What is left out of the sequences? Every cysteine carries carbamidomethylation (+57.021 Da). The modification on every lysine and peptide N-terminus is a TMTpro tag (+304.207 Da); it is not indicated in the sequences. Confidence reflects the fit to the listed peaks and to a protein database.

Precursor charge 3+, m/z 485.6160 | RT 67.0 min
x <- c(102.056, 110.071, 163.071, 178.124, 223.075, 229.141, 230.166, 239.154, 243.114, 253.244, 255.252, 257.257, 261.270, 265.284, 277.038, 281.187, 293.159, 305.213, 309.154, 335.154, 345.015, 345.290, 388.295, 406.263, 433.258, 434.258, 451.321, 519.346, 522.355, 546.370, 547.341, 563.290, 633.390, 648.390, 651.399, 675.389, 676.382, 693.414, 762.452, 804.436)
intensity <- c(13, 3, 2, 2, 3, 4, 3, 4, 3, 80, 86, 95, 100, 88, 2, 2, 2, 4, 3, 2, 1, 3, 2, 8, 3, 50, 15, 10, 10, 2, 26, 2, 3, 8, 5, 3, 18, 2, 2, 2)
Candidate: ELEQEAK (prob. 98%)
Modified residues: only the fixed ones; Chemical formula: C51[13C]14H109N11[15N]4O21; Bonds covered: 6 of 6
Peak labels: 451.32: y1; 522.36: y2; 651.40: y3; 434.26: b1; 547.34: b2; 676.38: b3; 804.44: b4; 633.39: y3-18; 406.26: a1; 519.35: a2; 648.39: a3; 102.06: immonium E; 305.21: tag ion

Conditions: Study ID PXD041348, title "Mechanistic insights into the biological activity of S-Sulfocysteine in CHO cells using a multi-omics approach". Origin (species): Cricetulus griseus. The study examines how S-sulfocysteine, a cysteine derivative used in feeds, is taken up and metabolized by antibody-producing CHO-K1 GS cells during a fed-batch process. Cells fed cysteine or S-sulfocysteine were sampled over culture days for metabolomics and TMT-based proteomics. These runs are high-pH fractions of one TMT-multiplexed day-10 proteome sample. Digest: trypsin. Instrument used: timsTOF Pro.